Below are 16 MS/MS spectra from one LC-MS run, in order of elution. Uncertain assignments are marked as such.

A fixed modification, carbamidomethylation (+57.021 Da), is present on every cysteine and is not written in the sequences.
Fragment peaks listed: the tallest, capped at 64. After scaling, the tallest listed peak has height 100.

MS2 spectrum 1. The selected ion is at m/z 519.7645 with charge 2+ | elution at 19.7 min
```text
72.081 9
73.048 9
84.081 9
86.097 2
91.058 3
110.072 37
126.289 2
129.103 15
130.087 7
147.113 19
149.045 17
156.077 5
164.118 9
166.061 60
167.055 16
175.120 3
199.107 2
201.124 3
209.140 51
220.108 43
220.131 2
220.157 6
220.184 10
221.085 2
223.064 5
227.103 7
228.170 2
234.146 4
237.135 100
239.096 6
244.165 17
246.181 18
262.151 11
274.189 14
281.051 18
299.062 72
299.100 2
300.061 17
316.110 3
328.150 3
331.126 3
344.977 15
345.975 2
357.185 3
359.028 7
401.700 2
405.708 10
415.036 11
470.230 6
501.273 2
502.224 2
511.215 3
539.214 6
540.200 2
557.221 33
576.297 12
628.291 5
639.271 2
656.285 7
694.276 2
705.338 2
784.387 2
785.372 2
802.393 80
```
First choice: VHPETNDVK
Confidence in the match: 0.99
Molecular formula: C44H71N13O16
Theoretical neutral mass: 1037.5142 Da
Mass error: +0.3 ppm
Annotation: b2 = 237.135; y7 = 802.393; a2 = 209.140; imm. H = 110.072; int. PETND = 557.221; y1 = 147.113; y2 = 246.181; y1-H2O = 129.103; y5 = 576.297; imm. K-NH3 = 84.081; imm. V = 72.081; y1-NH3 = 130.087; int. PE = 227.103; int. PETNDV = 656.285; y8²⁺ = 470.230; int. PET = 328.150; int. TND = 331.126; y7-NH3 = 785.372; y2-H2O = 228.170; y7²⁺ = 401.700; int. PE-CO = 199.107; y6 = 705.338; y7-H2O = 784.387

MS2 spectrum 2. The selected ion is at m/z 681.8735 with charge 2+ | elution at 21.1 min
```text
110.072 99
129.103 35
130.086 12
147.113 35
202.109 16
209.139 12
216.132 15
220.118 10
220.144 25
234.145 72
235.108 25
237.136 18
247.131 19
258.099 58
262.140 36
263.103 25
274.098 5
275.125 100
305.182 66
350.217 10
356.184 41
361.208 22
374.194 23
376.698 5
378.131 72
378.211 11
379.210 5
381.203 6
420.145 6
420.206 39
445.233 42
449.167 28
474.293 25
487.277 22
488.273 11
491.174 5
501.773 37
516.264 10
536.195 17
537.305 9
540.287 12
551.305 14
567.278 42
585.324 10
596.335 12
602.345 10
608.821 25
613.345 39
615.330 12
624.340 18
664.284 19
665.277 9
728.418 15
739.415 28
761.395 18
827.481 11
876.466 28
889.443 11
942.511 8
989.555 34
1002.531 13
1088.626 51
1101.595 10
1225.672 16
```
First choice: HHVLHHQLVDK
Confidence in the match: 0.99
Molecular formula: C61H95N21O15
Theoretical neutral mass: 1361.7317 Da
Mass error: +0.6 ppm
From protein: 2-oxoglutarate dehydrogenase, mitochondrial (Ogdh1, A8JNU6)
Annotation: b2 = 275.125; imm. H = 110.072; y9 = 1088.626; b7²⁺ = 445.233; b3-H2O = 356.184; y10²⁺ = 613.345; b8²⁺ = 501.773; y2 = 262.140; y1-H2O = 129.103; y1 = 147.113; y8 = 989.555; y7 = 876.466; y6 = 739.415; b10²⁺ = 608.821; y4 = 474.293; b3 = 374.194; b4 = 487.277; y3 = 361.208; a2 = 247.131; int. HV = 237.136; b6 = 761.395; b5 = 624.340; y10 = 1225.672; b9²⁺ = 551.305; b8 = 1002.531; y1-NH3 = 130.086; int. HV-CO = 209.139; b7 = 889.443; y5-NH3 = 585.324; y5 = 602.345; b9 = 1101.595; int. HVL = 350.217; b6²⁺ = 381.203; int. HQL = 379.210

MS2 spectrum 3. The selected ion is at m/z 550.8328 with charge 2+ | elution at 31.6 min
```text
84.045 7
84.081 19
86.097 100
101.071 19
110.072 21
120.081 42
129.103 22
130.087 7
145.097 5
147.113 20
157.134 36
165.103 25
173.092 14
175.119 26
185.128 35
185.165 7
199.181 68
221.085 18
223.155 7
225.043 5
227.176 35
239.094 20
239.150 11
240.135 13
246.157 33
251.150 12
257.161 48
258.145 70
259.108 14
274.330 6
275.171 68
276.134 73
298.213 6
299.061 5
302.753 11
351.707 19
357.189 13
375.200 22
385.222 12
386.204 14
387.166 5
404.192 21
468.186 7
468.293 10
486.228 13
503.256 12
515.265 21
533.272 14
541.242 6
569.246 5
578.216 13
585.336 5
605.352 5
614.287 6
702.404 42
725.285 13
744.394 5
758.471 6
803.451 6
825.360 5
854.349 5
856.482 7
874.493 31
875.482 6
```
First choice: LLATPHAHLK
Confidence in the match: 0.99
Molecular formula: C51H85N15O12
Theoretical neutral mass: 1099.6502 Da
Mass error: +0.8 ppm
From protein: Uncharacterized protein, isoform A (Dmel\CG13048, Q9VV17)
Annotation: imm. L/I = 86.097; a2 = 199.181; y6 = 702.404; b2 = 227.176; y8 = 874.493; y1-H2O = 129.103; imm. H = 110.072; y1 = 147.113; y6²⁺ = 351.707; imm. K-NH3 = 84.081; y4 = 468.293; y1-NH3 = 130.087; y8-H2O = 856.482; b3 = 298.213; y7 = 803.451; y5 = 605.352

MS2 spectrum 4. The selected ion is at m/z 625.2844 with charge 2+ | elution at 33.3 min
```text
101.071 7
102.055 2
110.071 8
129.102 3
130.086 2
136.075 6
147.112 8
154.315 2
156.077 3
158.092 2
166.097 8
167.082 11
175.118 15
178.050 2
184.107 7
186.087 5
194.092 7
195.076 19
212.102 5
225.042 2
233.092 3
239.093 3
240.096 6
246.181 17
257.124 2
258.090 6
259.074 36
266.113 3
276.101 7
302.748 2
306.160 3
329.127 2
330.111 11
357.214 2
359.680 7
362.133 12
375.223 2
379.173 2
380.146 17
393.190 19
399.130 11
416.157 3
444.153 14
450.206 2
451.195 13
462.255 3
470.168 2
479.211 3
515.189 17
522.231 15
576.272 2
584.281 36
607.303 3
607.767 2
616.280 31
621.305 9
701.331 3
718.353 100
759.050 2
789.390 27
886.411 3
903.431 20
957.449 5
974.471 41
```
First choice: QM[+15.9949]ANAPVESMR
Confidence in the match: 0.99
Molecular formula: C49H84N16O18S2
Theoretical neutral mass: 1248.5591 Da
Mass error: -3.9 ppm
From protein: BcDNA.GH02220 (OXA1L, Q9Y171)
Annotation: y6 = 718.353; y9 = 974.471; b2-NH3 = 259.074; precursor-H2O²⁺ = 616.280; y7 = 789.390; y8 = 903.431; y3 = 393.190; b5-NH3 = 515.189; y1 = 175.118; y4 = 522.231; b4-NH3 = 444.153; b3-NH3 = 330.111; y5 = 621.305; b2 = 276.101; y6²⁺ = 359.680; a1 = 101.071; b2-H2O = 258.090; y9-NH3 = 957.449; b2-CH4SO = 212.102; int. AN = 186.087; y8-NH3 = 886.411; y6-NH3 = 701.331; y2 = 306.160; imm. E = 102.055; y1-NH3 = 158.092; b3-H2O = 329.127; int. ANA = 257.124

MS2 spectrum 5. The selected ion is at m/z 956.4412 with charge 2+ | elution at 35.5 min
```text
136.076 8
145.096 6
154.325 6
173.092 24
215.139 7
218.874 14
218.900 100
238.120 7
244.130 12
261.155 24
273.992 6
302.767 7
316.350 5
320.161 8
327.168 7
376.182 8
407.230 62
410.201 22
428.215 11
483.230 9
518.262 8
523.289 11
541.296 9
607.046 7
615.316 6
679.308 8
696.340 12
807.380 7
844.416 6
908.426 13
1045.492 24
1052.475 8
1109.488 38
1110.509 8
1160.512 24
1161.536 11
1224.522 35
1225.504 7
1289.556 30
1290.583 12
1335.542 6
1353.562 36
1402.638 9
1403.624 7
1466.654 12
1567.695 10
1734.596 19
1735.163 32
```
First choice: TAATTLEDGGSTQTM[+15.9949]QQR
Confidence in the match: 0.99
Molecular formula: C74H126N24O33S
Theoretical neutral mass: 1910.8640 Da
Mass error: +2.0 ppm
From protein: LD05679p (Lipt1, Q8SX78)
Annotation: y10 = 1109.488; y12 = 1353.562; y11 = 1224.522; b2 = 173.092; y10-CH4SO = 1045.492; y7 = 908.426; y13 = 1466.654; b3 = 244.130; b5-H2O = 428.215; y14 = 1567.695; b6-H2O = 541.296; y9 = 1052.475; y5 = 679.308; b4-H2O = 327.168; y6 = 807.380; a2 = 145.096; y12-H2O = 1335.542; y5-CH4SO = 615.316

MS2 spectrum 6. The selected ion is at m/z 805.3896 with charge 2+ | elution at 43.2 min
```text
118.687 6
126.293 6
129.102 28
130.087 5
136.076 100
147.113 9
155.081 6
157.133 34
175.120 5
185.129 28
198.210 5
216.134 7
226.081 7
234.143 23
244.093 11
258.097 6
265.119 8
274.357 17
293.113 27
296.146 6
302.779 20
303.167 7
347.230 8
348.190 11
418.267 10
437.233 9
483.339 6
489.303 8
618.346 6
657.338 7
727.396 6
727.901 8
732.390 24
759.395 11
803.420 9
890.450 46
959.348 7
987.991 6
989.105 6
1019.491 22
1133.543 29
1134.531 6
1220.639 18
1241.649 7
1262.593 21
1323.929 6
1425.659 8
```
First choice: ALYENESANEAALSK
Confidence in the match: 0.99
Molecular formula: C68H108N18O27
Theoretical neutral mass: 1608.7631 Da
Mass error: +0.9 ppm
From protein: Dehydrogenase/reductase 4 (Dhrs4, Q9VRJ4)
Annotation: imm. Y = 136.076; y9 = 890.450; a2 = 157.133; y11 = 1133.543; y1-H2O = 129.102; b2 = 185.129; int. YE = 293.113; y7 = 732.390; y2 = 234.143; y10 = 1019.491; y12 = 1262.593; int. EN = 244.093; b3 = 348.190; y4 = 418.267; y8 = 803.420; y1 = 147.113; int. YE-CO = 265.119; y3 = 347.230; y13 = 1425.659; y5 = 489.303; y2-H2O = 216.134; int. EN-H2O = 226.081; y6 = 618.346; y1-NH3 = 130.087

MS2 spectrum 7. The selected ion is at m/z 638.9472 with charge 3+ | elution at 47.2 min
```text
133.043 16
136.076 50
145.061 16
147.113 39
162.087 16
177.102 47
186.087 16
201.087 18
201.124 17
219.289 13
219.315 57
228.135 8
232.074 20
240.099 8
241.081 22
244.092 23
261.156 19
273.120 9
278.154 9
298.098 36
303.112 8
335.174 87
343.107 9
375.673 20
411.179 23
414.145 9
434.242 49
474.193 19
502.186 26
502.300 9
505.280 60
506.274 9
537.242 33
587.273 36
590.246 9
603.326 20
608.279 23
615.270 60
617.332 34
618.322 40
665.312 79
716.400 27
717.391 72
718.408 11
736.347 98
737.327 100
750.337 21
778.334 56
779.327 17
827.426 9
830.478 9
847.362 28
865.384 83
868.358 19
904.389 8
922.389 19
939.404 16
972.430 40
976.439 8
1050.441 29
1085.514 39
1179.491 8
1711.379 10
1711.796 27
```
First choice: GFCHLYSGQEACAVGMK
Confidence in the match: 0.99
Molecular formula: C81H123N23O25S3
Theoretical neutral mass: 1913.8223 Da
Mass error: -1.3 ppm
Annotation: y7 = 736.347; y3 = 335.174; y8 = 865.384; y6 = 665.312; y5 = 505.280; b5 = 615.270; b6 = 778.334; imm. Y = 136.076; y4 = 434.242; a2 = 177.102; y1 = 147.113; int. CH = 298.098; a5 = 587.273; b9 = 1050.441; b7-H2O = 847.362; b4 = 502.186; int. CHL = 411.179; a6 = 750.337; int. AC = 232.074; a4 = 474.193; b8 = 922.389; int. EA = 201.087; int. SG = 145.061; imm. C(cam) = 133.043; int. GQ = 186.087; y2 = 278.154; int. SGQ = 273.120; b10²⁺ = 590.246; int. AVG = 228.135; b10 = 1179.491; int. ACA = 303.112

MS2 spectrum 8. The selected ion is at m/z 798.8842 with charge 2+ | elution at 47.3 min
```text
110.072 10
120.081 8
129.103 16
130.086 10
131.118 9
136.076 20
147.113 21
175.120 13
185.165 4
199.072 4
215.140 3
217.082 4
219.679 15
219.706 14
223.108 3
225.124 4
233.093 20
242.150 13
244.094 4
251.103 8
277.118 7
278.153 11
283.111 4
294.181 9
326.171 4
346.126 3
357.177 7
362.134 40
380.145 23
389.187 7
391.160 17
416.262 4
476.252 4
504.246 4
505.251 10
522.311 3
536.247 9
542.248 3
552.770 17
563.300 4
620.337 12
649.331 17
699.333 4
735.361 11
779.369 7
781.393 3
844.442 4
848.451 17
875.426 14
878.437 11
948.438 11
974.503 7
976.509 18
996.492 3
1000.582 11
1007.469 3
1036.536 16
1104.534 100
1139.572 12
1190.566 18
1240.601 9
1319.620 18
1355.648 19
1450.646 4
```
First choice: not identified

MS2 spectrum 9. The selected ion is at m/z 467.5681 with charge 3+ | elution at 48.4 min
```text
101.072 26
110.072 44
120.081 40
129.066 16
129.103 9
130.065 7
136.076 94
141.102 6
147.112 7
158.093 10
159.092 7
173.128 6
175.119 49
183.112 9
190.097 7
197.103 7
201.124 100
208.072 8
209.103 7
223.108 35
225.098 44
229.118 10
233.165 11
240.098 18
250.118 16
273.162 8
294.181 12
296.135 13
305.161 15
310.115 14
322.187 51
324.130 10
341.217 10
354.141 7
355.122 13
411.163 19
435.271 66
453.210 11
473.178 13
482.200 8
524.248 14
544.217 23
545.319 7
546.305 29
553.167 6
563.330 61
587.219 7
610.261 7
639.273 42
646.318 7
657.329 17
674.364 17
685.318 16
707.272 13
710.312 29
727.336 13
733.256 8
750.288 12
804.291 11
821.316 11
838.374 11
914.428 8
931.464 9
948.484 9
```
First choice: DLSHADAQQLFR
Confidence in the match: 0.99
Molecular formula: C60H93N19O20
Theoretical neutral mass: 1399.6844 Da
Mass error: -1.4 ppm
Annotation: a2 = 201.124; y3 = 435.271; y4 = 563.330; y2 = 322.187; y1 = 175.119; imm. H = 110.072; int. SH = 225.098; b6 = 639.273; imm. F = 120.081; y4-NH3 = 546.305; b7 = 710.312; imm. Q = 101.072; int. SHAD = 411.163; y5-NH3 = 674.364; y2-NH3 = 305.161; b5 = 524.248; int. SHA = 296.135; b4 = 453.210; b8 = 838.374; y1-NH3 = 158.093; b2 = 229.118; int. HAD = 324.130; y8-NH3 = 931.464; y8 = 948.484; int. SH-CO = 197.103; int. HA = 209.103; y4-H2O = 545.319

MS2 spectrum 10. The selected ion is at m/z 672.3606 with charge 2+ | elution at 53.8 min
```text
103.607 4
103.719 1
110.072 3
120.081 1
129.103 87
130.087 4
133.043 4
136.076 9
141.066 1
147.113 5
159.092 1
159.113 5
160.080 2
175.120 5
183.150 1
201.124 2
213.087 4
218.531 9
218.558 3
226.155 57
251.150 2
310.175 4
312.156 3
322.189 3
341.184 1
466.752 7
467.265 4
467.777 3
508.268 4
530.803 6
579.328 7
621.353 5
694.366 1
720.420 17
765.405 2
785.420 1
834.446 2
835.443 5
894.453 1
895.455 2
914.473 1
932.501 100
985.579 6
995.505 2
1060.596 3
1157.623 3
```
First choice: ADPKPDVIWFR
Confidence in the match: 0.99
Molecular formula: C64H94N16O16
Theoretical neutral mass: 1342.7034 Da
Mass error: +2.4 ppm
Annotation: y7 = 932.501; int. PK = 226.155; y5 = 720.420; y9²⁺ = 579.328; y7²⁺ = 466.752; y8²⁺ = 530.803; y1 = 175.120; y4 = 621.353; y6 = 835.443; int. DP = 213.087; y3 = 508.268; int. PDV = 312.156; y2 = 322.189; y8 = 1060.596; int. DPK = 341.184; imm. F = 120.081; imm. W = 159.092

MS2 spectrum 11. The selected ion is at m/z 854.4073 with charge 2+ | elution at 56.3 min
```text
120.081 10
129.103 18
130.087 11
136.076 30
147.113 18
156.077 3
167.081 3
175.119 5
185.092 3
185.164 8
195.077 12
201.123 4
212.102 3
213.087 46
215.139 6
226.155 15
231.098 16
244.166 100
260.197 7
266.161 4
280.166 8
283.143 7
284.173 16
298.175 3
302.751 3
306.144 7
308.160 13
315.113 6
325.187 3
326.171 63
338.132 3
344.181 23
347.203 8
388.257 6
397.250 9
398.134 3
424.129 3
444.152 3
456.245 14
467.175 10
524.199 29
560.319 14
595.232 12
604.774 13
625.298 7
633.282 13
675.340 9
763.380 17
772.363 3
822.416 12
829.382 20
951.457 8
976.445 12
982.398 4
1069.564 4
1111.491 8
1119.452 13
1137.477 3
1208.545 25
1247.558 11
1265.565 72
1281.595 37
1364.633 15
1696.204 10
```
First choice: ETLVGPCEFDYLHK
Confidence in the match: 0.99
Molecular formula: C77H114N18O24S
Theoretical neutral mass: 1706.7974 Da
Mass error: +1.5 ppm
From protein: Elongation factor G, mitochondrial (mEFG1, Q9VM33)
Annotation: y10 = 1265.565; b3-H2O = 326.171; b2-H2O = 213.087; imm. Y = 136.076; y9 = 1208.545; b3 = 344.181; y1-H2O = 129.103; y1 = 147.113; b2 = 231.098; y2 = 284.173; y11 = 1364.633; y4 = 560.319; y9²⁺ = 604.774; y10²⁺ = 633.282; y6 = 822.416; y10-H2O = 1247.558; y1-NH3 = 130.087; imm. F = 120.081; y3 = 397.250; y5 = 675.340; y7 = 951.457; y8 = 1111.491; int. TL = 215.139; int. GPC = 315.113; y2-H2O = 266.161; int. GPCE = 444.152

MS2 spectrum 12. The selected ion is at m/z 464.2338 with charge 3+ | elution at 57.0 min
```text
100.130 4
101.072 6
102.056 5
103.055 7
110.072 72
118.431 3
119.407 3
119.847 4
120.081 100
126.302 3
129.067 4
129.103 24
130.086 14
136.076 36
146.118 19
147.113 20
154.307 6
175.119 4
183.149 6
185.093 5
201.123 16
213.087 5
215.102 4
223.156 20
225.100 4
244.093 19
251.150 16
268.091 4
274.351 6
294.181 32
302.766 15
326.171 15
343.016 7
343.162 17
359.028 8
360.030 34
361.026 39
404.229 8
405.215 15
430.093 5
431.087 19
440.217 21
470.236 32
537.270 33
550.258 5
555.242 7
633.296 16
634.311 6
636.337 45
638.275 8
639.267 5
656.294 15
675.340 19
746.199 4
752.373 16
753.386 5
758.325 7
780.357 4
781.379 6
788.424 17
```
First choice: DPLNDTVVDQFK
Confidence in the match: 0.99
Molecular formula: C61H95N15O22
Theoretical neutral mass: 1389.6776 Da
Mass error: +1.4 ppm
Annotation: imm. F = 120.081; y5 = 636.337; y4 = 537.270; y2 = 294.181; y1-H2O = 129.103; b4 = 440.217; y1 = 147.113; int. LND = 343.162; b3 = 326.171; y3-NH3 = 405.215; b6 = 656.294; y1-NH3 = 130.086; b6-H2O = 638.275; y3-H2O = 404.229; b5 = 555.242; imm. Q = 101.072; b2 = 213.087; b6-NH3 = 639.267; a2 = 185.093

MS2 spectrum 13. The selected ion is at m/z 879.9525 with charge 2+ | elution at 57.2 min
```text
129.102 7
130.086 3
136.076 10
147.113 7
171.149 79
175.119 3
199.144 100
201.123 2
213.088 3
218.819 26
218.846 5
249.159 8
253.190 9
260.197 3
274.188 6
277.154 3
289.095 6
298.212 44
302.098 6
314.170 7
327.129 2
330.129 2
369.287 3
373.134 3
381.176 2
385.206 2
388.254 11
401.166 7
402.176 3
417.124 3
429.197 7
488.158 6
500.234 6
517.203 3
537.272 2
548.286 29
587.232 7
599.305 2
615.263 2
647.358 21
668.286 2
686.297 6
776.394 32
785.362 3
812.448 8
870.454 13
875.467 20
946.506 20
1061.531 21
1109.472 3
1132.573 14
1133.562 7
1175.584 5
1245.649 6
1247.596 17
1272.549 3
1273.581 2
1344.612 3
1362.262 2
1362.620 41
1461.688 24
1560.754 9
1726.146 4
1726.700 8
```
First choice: VVVVDDADAVEVCGALK
Confidence in the match: 0.99
Molecular formula: C75H127N19O27S
Theoretical neutral mass: 1757.8870 Da
Mass error: +2.0 ppm
Annotation: b2 = 199.144; a2 = 171.149; b3 = 298.212; y13 = 1362.620; y7 = 776.394; y5 = 548.286; y14 = 1461.688; y10 = 1061.531; y6 = 647.358; y8 = 875.467; y9 = 946.506; y12 = 1247.596; y11 = 1132.573; y4 = 388.254; y15 = 1560.754; int. VDDA = 401.166; y1 = 147.113; int. VVDD = 429.197; int. VVD = 314.170; y1-H2O = 129.102; int. CGA = 289.095; int. DDA = 302.098; y2 = 260.197; y13-H2O = 1344.612; y1-NH3 = 130.086; int. DDAD = 417.124; int. DADA = 373.134; int. VDD = 330.129

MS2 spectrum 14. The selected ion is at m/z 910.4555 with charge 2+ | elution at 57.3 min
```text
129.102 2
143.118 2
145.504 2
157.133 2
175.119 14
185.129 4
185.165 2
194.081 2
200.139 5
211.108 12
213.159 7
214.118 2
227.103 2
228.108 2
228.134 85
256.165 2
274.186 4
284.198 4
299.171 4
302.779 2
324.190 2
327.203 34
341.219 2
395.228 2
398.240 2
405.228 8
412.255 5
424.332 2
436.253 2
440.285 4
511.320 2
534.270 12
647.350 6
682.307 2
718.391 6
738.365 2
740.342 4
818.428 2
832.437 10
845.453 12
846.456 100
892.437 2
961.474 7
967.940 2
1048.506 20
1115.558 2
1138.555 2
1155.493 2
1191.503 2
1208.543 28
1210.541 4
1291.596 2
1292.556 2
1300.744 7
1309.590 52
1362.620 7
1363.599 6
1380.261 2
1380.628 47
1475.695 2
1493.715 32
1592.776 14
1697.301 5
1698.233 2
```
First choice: VQVLATCSENAIEMVR
Confidence in the match: 0.99
Molecular formula: C75H130N22O26S2
Theoretical neutral mass: 1818.8968 Da
Mass error: -0.2 ppm
From protein: NAD(P)H oxidoreductase RTN4IP1, mitochondrial (Rtn4ip1, Q8IPZ3)
Annotation: b2 = 228.134; y11 = 1309.590; y12 = 1380.628; b3 = 327.203; y13 = 1493.715; y10 = 1208.543; y9 = 1048.506; y14 = 1592.776; y1 = 175.119; y4 = 534.270; b2-NH3 = 211.108; y7 = 832.437; y3 = 405.228; y12-H2O = 1362.620; y8 = 961.474; int. VL = 213.159; y6 = 718.391; y5 = 647.350; y12-NH3 = 1363.599; a2 = 200.139; int. QVLA = 412.255; int. VLA = 284.198; b4 = 440.285; int. LA = 185.129; y2 = 274.186; int. NAI = 299.171; int. QVL = 341.219; y11-H2O = 1291.596; b5 = 511.320; int. LA-CO = 157.133; int. VL-CO = 185.165; y11-NH3 = 1292.556; y12-NH3²⁺ = 682.307; y13-H2O = 1475.695; y10-NH3 = 1191.503

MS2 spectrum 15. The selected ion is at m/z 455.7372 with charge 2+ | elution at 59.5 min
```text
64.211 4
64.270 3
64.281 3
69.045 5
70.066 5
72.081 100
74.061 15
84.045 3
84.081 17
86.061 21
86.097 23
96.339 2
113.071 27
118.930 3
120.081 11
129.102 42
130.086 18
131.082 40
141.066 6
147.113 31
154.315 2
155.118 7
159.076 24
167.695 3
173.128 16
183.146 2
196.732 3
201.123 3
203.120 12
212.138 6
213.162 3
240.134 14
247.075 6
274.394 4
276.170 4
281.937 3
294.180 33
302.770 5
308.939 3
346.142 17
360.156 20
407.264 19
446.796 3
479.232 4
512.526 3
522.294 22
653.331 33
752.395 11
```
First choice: GTVMDLFK
Confidence in the match: 0.99
Molecular formula: C41H67N9O12S
Theoretical neutral mass: 909.4630 Da
Mass error: -3.4 ppm
Annotation: imm. V = 72.081; y1-H2O = 129.102; a2 = 131.082; y2 = 294.180; y5 = 653.331; y1 = 147.113; b2 = 159.076; imm. L/I = 86.097; y4 = 522.294; int. MDL = 360.156; y3 = 407.264; y1-NH3 = 130.086; imm. K-NH3 = 84.081; int. VMD = 346.142; int. TV-CO = 173.128; imm. T = 74.061; b3-H2O = 240.134; y6 = 752.395; imm. F = 120.081; b2-H2O = 141.066; int. MD = 247.075; y2-H2O = 276.170; int. TV = 201.123

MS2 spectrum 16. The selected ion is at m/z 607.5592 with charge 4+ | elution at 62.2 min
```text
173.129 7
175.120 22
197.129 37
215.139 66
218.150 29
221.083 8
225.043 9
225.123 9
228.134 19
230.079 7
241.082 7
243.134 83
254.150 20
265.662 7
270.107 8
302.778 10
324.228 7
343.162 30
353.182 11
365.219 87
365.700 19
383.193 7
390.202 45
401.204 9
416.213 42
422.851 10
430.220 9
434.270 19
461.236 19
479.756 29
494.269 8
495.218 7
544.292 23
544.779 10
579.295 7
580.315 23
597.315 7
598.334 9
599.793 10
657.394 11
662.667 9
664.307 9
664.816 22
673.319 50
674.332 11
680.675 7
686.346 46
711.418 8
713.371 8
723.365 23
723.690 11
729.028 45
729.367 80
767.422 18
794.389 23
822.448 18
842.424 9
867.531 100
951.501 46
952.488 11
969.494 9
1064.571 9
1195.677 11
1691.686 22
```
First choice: ELQARIEELEEEVEAERQAR
Confidence in the match: 0.99
Molecular formula: C100H167N31O39
Theoretical neutral mass: 2426.2037 Da
Mass error: +1.6 ppm
Annotation: b2 = 243.134; y18³⁺ M+1 = 729.367; a2 = 215.139; y11²⁺ = 673.319; b8-H2O = 951.501; y17³⁺ = 686.346; y18³⁺ = 729.028; y8²⁺ = 479.756; b5-H2O = 580.315; y13²⁺ = 794.389; y11-NH3²⁺ = 664.816; y1 = 175.120; y6²⁺ = 365.700; b7-H2O = 822.448; b3-H2O = 353.182; b8-NH3 = 952.488; y10-H2O²⁺ = 599.793; y7-NH3 = 842.424; b2-H2O = 225.123; b8 = 969.494; y16³⁺ = 662.667; y11-H2O²⁺ = 664.307; b5 = 598.334; y7²⁺ = 430.220; b9-H2O = 1064.571; y6-NH3 = 713.371; b6 = 711.418; y4²⁺ = 265.662; b10-H2O²⁺ = 597.315
Apparently also in the isolation window: GTIEIINDVPILKPGDK, charge 3, m/z 608.02; its peaks: b4 = 401.204; y4 = 416.213; y6 = 657.394; y8 = 867.531

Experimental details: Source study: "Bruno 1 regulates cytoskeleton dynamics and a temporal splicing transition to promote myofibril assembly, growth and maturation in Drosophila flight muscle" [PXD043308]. Taxon: Drosophila melanogaster. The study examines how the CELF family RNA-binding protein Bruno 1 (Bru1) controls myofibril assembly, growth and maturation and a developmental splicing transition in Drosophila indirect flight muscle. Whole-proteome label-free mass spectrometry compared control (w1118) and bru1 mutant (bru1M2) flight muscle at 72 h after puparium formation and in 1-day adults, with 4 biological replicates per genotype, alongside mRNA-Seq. enzyme=trypsin. The instrument was Q Exactive HF, and the fragmentation method was HCD.